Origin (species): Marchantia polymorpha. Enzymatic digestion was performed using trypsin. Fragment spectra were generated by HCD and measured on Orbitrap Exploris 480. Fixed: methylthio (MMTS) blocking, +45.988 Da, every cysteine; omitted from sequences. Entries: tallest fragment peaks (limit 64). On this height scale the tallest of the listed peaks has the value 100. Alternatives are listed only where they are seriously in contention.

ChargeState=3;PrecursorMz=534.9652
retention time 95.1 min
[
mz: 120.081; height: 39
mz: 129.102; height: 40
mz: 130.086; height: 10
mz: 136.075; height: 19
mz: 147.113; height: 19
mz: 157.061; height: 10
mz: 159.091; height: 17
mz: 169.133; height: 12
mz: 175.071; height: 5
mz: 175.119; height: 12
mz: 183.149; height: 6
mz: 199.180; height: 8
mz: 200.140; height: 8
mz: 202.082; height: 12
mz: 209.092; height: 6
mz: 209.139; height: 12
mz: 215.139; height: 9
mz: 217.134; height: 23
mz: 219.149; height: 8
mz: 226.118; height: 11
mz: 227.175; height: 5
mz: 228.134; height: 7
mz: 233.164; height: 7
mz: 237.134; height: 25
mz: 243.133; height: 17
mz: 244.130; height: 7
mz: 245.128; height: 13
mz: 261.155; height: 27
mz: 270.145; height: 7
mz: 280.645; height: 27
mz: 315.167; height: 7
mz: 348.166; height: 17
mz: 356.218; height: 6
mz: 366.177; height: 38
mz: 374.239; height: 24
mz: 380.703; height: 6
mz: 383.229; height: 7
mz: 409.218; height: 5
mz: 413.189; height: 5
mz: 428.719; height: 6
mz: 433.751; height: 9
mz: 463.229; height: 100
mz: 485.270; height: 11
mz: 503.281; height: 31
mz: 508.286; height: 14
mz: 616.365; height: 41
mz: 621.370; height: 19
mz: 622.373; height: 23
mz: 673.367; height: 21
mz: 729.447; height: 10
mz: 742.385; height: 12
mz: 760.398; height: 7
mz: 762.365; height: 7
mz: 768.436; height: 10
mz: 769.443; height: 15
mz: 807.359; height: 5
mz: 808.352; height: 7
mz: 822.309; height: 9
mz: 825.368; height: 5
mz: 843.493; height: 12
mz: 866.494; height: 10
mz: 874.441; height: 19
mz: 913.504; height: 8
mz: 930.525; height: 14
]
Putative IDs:
1. HVEPPLSNLLELNK, 0.99
Modified residues: none
Calculated monoisotopic mass: 1601.8777 Da
Mass error: -2.5 ppm
Backbone bonds with an ion: 12 of 13
Protein's organism: Marchantia polymorpha
Measured neutral mass: 1601.874 Da
Residues whose order the peaks leave open: H1-V2
Assigned peaks:
* 129.102 = y1-H2O
* 130.086 = y1-NH3
* 147.113 = y1
* 199.180 = int. LL-CO
* 200.140 = int. NL-CO
* 202.082 = int. SN
* 209.139 = a2
* 215.139 = int. LE-CO
* 227.175 = int. LL
* 228.134 = int. NL
* 237.134 = b2
* 243.133 = int. LE
* 244.130 = y2-NH3
* 261.155 = y2
* 280.645 = b5 2+
* 315.167 = int. LSN
* 348.166 = b3-H2O
* 356.218 = int. LLE
* 366.177 = b3
* 374.239 = y3
* 380.703 = b7 2+
* 428.719 = b8-H2O 2+
* 463.229 = b4
* 485.270 = y4-H2O
* 503.281 = y4
* 616.365 = y5
* 673.367 = b6
* 729.447 = y6
* 742.385 = b7-H2O
* 760.398 = b7
* 843.493 = y7
* 874.441 = b8
* 913.504 = y8-NH3
* 930.525 = y8